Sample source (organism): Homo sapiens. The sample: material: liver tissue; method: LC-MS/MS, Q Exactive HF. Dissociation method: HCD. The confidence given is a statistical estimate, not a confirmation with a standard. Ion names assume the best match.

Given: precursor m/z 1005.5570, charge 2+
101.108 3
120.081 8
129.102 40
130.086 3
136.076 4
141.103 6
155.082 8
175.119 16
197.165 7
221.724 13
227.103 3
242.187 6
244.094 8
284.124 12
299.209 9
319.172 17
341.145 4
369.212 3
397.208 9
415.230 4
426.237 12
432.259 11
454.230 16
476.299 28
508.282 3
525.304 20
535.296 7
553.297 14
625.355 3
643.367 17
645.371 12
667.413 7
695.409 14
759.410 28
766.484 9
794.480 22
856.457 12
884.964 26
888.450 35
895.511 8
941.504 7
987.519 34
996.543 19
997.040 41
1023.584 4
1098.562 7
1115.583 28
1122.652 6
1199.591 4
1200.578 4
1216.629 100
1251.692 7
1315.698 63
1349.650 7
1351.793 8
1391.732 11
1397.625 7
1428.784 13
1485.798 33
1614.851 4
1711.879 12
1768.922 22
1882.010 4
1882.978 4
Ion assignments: a1 (101.108); int. GP (155.082); y1 (175.119); int. PE (227.103); b2 (242.187); int. EN (244.094); int. GPE (284.124); b3 (299.209); y3 (319.172); int. GPEG (341.145); int. IGPE (397.208); y4-NH3 (415.230); y4 (432.259); b5-NH3 (508.282); b5 (525.304); y7 (645.371); a7 (667.413); b7 (695.409); y8 (759.410); a8 (766.484); b8 (794.480); y17++ (856.457); y18++ (884.964); y9 (888.450); y19++ (941.504); y10 (987.519); p-H2O++ (996.543); p-NH3++ (997.040); b10 (1023.584); y11-NH3 (1098.562); y11 (1115.583); b11 (1122.652); y12-NH3 (1199.591); y12 (1216.629); b12 (1251.692); y13 (1315.698); y14 (1428.784); y15 (1485.798); y16 (1614.851); y17 (1711.879); y18 (1768.922); y19 (1882.010)
Interpretation: KIGPEGLVTQVENGGVLGSR - 99%
PTMs: none
Elemental formula: C86H148N26O29
Monoisotopic mass: 2009.0906 Da
Share of listed intensity explained: 76%
Source protein: Pyruvate kinase PKLR (PKLR, P30613)
Position in protein: 230-249
Taxon: Homo sapiens
Precursor neutral mass: 2009.099 Da
Order taken from the database: G14-V16, G18-S19